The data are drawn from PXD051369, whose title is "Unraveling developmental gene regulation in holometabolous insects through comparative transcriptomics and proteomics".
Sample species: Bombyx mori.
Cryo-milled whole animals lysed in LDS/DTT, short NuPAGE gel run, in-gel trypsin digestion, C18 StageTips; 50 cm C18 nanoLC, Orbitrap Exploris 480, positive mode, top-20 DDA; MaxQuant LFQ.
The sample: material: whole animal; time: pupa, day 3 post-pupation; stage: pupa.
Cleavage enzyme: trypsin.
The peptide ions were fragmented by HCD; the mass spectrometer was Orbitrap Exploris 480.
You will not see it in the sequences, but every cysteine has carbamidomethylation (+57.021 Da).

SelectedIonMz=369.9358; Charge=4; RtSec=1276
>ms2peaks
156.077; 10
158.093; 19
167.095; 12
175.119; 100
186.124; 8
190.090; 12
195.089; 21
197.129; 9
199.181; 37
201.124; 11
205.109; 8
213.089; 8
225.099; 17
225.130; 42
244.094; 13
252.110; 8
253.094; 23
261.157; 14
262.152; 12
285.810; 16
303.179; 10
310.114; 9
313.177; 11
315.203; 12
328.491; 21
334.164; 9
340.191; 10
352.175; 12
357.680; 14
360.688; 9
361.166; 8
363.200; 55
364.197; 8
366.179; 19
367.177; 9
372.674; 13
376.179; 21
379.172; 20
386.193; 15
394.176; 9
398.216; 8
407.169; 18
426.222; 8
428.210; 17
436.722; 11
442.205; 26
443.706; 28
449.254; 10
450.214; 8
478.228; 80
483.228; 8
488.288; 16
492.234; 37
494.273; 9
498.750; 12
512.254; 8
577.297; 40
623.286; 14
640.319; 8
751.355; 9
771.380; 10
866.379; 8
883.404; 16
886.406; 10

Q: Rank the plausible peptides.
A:
1. KLDHPN(deam)GHVDTSR (99%)

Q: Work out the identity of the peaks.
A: y1-NH3 (158.093), internal GH-CO (167.095), y1 (175.119), internal GH (195.089), internal PN(deam) (213.089), internal DH-CO (225.099), internal DH (253.094), y2 (262.152), internal N(deam)GH (310.114), y9(3+) (328.491), b3-NH3 (340.191), y6(2+) (357.680), y3 (363.200), internal LDH (366.179), y7(2+) (386.193), internal HPN(deam)G (407.169), b8-NH3(2+) (442.205), y8(2+) (443.706), y12(3+) (450.214), y4 (478.228), y9-H2O(2+) (483.228), y9(2+) (492.234), b4 (494.273), y5 (577.297), y7 (771.380), b8-NH3 (883.404), y8 (886.406)

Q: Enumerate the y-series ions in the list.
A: y1, y2, y3, y4, y5, y6, y7, y8, y9 and y12.

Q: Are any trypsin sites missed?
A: 1, on the C-terminal side of K1.